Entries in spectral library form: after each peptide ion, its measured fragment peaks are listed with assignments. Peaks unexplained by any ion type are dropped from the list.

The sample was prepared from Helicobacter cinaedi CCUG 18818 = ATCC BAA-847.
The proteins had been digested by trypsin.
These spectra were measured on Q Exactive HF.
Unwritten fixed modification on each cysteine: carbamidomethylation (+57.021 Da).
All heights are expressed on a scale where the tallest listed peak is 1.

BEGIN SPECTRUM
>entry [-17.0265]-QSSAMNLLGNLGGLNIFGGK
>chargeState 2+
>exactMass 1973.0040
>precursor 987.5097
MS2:
120.08 [0.111](imm. F) 129.10 [0.175](y1-H2O) 147.11 [0.074](y1) 200.14 [0.102](internal-NL-CO) 228.13 [0.122](internal-NL)
246.09 [0.078](internal-MN) 261.16 [0.349](y3) 286.10 [0.087](b3) 329.14 [0.162](a4) 339.13 [0.207](b4-H2O)
357.14 [0.793](b4) 408.22 [0.451](y4) 488.18 [0.338](b5) 521.31 [0.117](y5) 602.22 [0.255](b6)
635.35 [0.213](y6) 715.31 [1.000](b7) 805.47 [0.146](y8) 862.48 [0.443](y9) 975.57 [0.179](y10)
1089.59 [0.091](y11) 1112.54 [0.088](b11) 1146.62 [0.549](y12) 1259.71 [0.241](y13) 1372.80 [0.076](y14)
END SPECTRUM
Match confidence: almost certain, 99%

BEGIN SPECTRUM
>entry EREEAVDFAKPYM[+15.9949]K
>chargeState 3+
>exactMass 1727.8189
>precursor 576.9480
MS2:
120.08 [0.558](imm. F) 129.10 [1.000](y1-H2O) 130.09 [0.171](y1-NH3) 147.11 [0.237](y1) 230.15 [0.091](y2-CH4SO)
286.14 [0.267](internal-AVD) 294.15 [0.154](y2) 408.16 [0.108](internal-PYM[+15.9949]) 490.27 [0.378](y4-CH4SO) 544.24 [0.230](b4)
554.27 [0.510](y4) 555.62 [0.108](prec-CH4SO+++) 615.27 [0.598](b5) 618.36 [0.091](y5-CH4SO) 682.36 [0.122](y5)
686.34 [0.093](a6) 714.34 [0.160](b6) 753.40 [0.090](y6) 811.36 [0.092](b7-H2O) 829.37 [0.893](b7)
976.44 [0.158](b8) 1019.48 [0.121](a9) 1047.47 [0.205](b9)
END SPECTRUM
Match confidence: almost certain, 99%

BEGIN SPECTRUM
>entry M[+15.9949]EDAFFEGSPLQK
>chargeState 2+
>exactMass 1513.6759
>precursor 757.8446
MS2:
102.06 [0.150](imm. E) 120.08 [0.590](imm. F) 129.10 [0.407](y1-H2O) 130.09 [0.166](y1-NH3) 147.11 [0.210](y1)
185.09 [0.191](internal-SP) 249.09 [0.399](a2) 257.16 [0.159](y2-H2O) 258.15 [0.290](y2-NH3) 259.07 [0.242](b2-H2O)
275.17 [0.303](y2) 277.09 [0.426](b2) 328.11 [0.171](b3-CH4SO) 339.20 [0.332](internal-PLQ) 374.10 [0.155](b3-H2O)
392.11 [0.710](b3) 463.15 [0.364](b4) 485.31 [1.000](y4) 629.36 [0.509](y6) 740.40 [0.144](y7-H2O)
905.47 [0.692](y8) 1123.57 [0.288](y10) 1238.61 [0.290](y11)
END SPECTRUM
Match confidence: almost certain, 99%

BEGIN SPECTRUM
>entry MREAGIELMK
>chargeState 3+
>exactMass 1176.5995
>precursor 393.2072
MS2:
102.06 [0.083](imm. E) 104.05 [0.130](imm. M) 129.10 [0.250](y1-H2O) 130.09 [0.216](y1-NH3) 147.11 [0.339](y1)
215.14 [0.129](internal-IE-CO) 225.12 [0.032](internal-IE-H2O) 243.13 [0.160](internal-IE) 260.14 [0.045](y2-H2O) 271.12 [0.113](b2-NH3)
278.15 [0.345](y2) 288.15 [0.082](b2) 300.15 [0.036](internal-GIE) 389.20 [0.057](a3) 391.24 [0.117](y3)
417.19 [0.101](b3) 460.24 [0.055](a4) 488.23 [0.074](b4) 502.27 [0.209](y4-H2O) 517.26 [0.229](a5)
520.28 [0.261](y4) 527.24 [0.040](b5-H2O) 528.23 [0.032](b5-NH3) 545.25 [1.000](b5) 630.34 [0.188](a6)
633.37 [0.035](y5) 658.34 [0.114](b6) 690.38 [0.031](y6) 787.37 [0.057](b7)
END SPECTRUM
Match confidence: almost certain, 99%